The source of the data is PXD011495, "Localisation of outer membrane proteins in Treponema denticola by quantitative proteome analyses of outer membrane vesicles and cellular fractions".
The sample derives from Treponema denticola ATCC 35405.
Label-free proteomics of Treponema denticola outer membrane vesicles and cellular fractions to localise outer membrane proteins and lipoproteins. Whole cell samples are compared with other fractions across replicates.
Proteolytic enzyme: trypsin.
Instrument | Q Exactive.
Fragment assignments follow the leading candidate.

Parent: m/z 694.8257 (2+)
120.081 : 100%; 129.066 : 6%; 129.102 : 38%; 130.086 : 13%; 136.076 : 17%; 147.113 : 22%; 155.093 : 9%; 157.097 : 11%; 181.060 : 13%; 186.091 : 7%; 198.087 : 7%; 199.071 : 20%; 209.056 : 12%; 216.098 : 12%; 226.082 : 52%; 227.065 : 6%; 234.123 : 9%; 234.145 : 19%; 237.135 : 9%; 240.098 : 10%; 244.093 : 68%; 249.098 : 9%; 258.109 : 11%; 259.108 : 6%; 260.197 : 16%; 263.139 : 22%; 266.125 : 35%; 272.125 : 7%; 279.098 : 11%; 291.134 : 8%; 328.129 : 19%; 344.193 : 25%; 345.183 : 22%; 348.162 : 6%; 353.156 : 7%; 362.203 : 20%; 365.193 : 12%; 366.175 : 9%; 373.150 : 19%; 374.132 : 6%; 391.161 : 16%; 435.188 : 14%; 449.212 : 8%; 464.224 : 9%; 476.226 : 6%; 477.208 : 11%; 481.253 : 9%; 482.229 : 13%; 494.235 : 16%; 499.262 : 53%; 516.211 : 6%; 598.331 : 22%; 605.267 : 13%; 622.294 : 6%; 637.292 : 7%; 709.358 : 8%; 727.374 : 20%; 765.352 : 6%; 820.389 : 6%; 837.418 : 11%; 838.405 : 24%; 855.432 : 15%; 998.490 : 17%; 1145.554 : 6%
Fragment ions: 147.113 [y1+ +K], 234.145 [y2+ +S], 362.203 [y3+ +Q], 499.262 [y4+ +H], 598.331 [y5+ +V], 727.374 [y6+ +E], 855.432 [y7+ +Q], 998.490 [y8+ +E[Methyl]], 1145.554 [y9+ +F], 244.093 [b2+ +EN], 391.161 [b3+ +F], 129.102 [y1-H2O+], 130.086 [y1-NH3+], 344.193 [y3-H2O+], 481.253 [y4-H2O+], 709.358 [y6-H2O+], 837.418 [y7-H2O+], 838.405 [y7-NH3+], 226.082 [b2-H2O+], 227.065 [b2-NH3+], 373.150 [b3-H2O+], 374.132 [b3-NH3+], 516.211 [b4-H2O+], 216.098 [a2+], 237.135 [int. VH], 240.098 [int. QE-H2O], 258.109 [int. QE], 263.139 [int. FE[Methyl]-CO], 266.125 [int. HQ], 272.125 [int. E[Methyl]Q], 291.134 [int. FE[Methyl]], 353.156 [int. HQS], 365.193 [int. VHQ], 366.175 [int. EVH], 494.235 [int. QEVH], 120.081 [imm. F]
Candidates:
1. ENFE[Methyl]QEVHQSK, 90%
PTMs: methylation on E4 | Elemental formula: C59H89N17O22 | Calculated monoisotopic mass: 1387.6368 Da | Error: +0.0 ppm | Share of listed intensity explained: 72% | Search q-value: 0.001 | Precursor neutral mass: 1387.637 Da